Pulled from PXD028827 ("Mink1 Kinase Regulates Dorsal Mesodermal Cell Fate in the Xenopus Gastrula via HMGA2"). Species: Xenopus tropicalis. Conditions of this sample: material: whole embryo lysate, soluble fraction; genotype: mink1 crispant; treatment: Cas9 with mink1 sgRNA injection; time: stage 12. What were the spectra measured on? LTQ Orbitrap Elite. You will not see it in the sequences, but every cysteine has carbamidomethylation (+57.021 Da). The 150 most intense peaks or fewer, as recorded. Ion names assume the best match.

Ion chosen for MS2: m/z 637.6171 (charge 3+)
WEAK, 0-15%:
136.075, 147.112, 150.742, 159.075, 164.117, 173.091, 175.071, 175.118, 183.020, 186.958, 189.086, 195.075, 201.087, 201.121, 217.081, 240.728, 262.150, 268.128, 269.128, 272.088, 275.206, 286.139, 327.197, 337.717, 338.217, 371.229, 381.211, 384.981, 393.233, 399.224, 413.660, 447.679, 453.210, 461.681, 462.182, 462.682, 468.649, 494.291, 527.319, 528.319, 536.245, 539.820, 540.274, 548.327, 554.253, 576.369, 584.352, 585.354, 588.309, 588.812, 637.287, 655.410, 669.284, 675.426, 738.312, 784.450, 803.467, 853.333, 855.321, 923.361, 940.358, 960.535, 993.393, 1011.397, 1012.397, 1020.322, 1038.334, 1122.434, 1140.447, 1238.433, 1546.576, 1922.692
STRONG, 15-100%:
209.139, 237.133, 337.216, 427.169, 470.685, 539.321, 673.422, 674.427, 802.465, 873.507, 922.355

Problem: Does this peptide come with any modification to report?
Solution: Yes; phosphorylation on S7.

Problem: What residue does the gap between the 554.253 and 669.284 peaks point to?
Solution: The observed gap, 115.031, agrees with the residue mass of aspartate (D), 115.027.

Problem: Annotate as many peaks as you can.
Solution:
| m/z | ion |
|---|---|
| 147.112 | y1 |
| 159.075 | int(SA) |
| 173.091 | int(AE-28) |
| 189.086 | int(ST) |
| 201.087 | int(AE) |
| 209.139 | a2 |
| 217.081 | int(SE) |
| 237.133 | b2 |
| 268.128 | int(PST-18) |
| 269.128 | int(PST-18) isotope |
| 275.206 | y2 |
| 286.139 | int(PST) |
| 337.216 | y6^2+ |
| 337.717 | y6^2+ isotope |
| 338.217 | y6^2+ 2nd isotope |
| 399.224 | int(PSTL) |
| 427.169 | b8-98^2+ |
| 453.210 | b4 |
| 470.685 | b9-98^2+ |
| 527.319 | int(PSTLK) |
| 528.319 | int(PSTLK) isotope |
| 536.245 | b5-18 |
| 554.253 | b5 |
| 576.369 | y5 |
| 655.410 | y6-18 |
| 669.284 | b6 |
| 673.422 | y6 |
| 674.427 | y6 isotope |
| 675.426 | y6 2nd isotope |
| 738.312 | b7-98 |
| 784.450 | y7-18 |
| 802.465 | y7 |
| 803.467 | y7 isotope |
| 853.333 | b8-98 |
| 873.507 | y8 |
| 940.358 | b9-98 |
| 960.535 | y9 |
| 1011.397 | b10-98 |
| 1012.397 | b10-98 isotope |
| 1020.322 | b9-18 |
| 1038.334 | b9 |
| 1140.447 | b11-98 |
| 1238.433 | b11 |

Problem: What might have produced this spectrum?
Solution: HVSETDS[Phospho]DSAEPSTLKK
Estimated confidence: 0.98

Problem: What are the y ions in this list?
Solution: y1, y2, y5, y6, y7, y8 and y9.

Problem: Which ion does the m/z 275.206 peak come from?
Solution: m/z 275.206 corresponds to y2, i.e. the last 2 residues (KK), charge 1+.

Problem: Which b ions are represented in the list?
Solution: b2, b4, b5, b6, b9 and b11.